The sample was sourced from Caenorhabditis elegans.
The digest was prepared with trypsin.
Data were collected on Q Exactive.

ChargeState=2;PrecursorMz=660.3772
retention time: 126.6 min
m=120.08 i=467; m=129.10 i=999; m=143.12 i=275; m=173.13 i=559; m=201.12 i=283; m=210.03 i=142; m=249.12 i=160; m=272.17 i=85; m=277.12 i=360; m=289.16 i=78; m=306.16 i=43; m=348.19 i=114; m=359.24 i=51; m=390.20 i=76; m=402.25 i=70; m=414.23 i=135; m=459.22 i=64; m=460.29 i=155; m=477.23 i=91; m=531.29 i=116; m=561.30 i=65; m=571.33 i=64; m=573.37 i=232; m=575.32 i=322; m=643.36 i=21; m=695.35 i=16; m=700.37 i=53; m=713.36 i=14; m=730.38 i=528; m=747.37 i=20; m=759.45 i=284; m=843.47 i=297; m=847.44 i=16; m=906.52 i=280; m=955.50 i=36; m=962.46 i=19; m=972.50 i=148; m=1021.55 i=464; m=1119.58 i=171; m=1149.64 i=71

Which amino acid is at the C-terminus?
Arginine, symbol R.

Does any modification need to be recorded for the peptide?
No, none.

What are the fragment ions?
120.08 → F immonium
143.12 → a2+
359.24 → y3+
414.23 → b4+
460.29 → y4+
561.30 → b5+
573.37 → y5+
575.32 → y9++
747.37 → b6+
759.45 → y6+
906.52 → y7+
1021.55 → y8+
1149.64 → y9+

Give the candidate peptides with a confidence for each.
GIKDFWLTALR
ID confidence: 99%
Not ruled out: none
Looks chimeric with: SIFEIAQELNR [z=2] - b2+ 201.12, y2+ 289.16, b3+ 348.19, y3+ 402.25, b4+ 477.23, y4+ 531.29, y6+ 730.38, y7+ 843.47, y8+ 972.50, y9+ 1119.58